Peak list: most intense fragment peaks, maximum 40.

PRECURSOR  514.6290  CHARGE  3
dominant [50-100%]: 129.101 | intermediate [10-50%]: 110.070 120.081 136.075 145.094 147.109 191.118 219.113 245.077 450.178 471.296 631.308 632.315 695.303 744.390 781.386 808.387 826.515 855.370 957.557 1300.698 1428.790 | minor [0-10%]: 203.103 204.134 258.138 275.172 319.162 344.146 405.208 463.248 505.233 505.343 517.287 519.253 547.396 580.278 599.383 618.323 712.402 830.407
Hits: {"LKDEVMNIKPVQK": "confident"}
Precursor mass error: +0.3 ppm; Intensity explained: 35%; Backbone bonds with an ion: 8 of 12; Termini: one end was not made by the enzyme; Order taken from the database: D3-V5, P10-V11, Q12-K13
What each peak is: {"y1-H2O": 129.101, "y4": 471.296, "y12": 1428.790, "y11": 1300.698, "y7": 826.515, "y8": 957.557, "y5": 599.383, "b8-H2O^2": 463.248, "b7": 830.407, "y2": 275.172}

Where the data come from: Protease used: trypsin.